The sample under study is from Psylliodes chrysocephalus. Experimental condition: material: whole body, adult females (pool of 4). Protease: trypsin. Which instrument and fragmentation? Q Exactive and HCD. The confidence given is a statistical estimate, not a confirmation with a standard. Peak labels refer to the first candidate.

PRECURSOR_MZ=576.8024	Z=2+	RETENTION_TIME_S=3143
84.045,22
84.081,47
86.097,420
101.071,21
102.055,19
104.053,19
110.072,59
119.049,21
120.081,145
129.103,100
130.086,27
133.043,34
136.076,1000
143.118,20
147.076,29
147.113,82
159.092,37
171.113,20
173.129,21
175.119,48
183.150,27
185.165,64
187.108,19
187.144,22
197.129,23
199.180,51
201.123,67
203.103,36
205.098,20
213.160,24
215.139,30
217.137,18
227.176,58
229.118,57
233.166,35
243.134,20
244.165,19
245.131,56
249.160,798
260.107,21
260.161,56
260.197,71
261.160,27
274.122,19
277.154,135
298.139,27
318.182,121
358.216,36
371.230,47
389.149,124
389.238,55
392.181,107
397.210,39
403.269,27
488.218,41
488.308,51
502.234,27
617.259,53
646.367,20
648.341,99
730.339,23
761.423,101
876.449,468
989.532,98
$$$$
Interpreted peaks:
- 136.076: imm. Y
- 249.160: a2
- 876.449: y7
- 86.097: imm. L/I
- 277.154: b2
- 389.149: internal DLC(+57.02)
- 392.181: b3
- 761.423: y6
- 129.103: y1-H2O
- 648.341: y5
- 989.532: y8
- 147.113: y1
- 260.197: y2
- 201.123: internal LD-CO
- 229.118: internal LD
- 389.238: y3
- 488.308: y4
- 84.081: imm. K-NH3
- 371.230: y3-H2O
- 488.218: internal DLC(+57.02)V
- 133.043: imm. C(cam)
- 215.139: internal EL-CO
- 130.086: y1-NH3
- 502.234: internal LDLC(+57.02)
- 84.045: imm. E-H2O
- 260.107: internal C(+57.02)V
- 243.134: internal EL
- 102.055: imm. E
- 274.122: internal LC(+57.02)
Likeliest peptide: YLDLC(+57.02)VELK
Chance of being right: 99%
Modifications: carbamidomethylation on C5
Precursor error: +0.5 ppm
Explained intensity: 76%
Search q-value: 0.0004
From protein: Eukaryotic translation initiation factor 3 subunit A (PSYICH_LOCUS3804, A0A9P0CN51)
Taxon: Psylliodes chrysocephalus
Neutral mass: 1151.590 Da
Order not shown by the fragments: none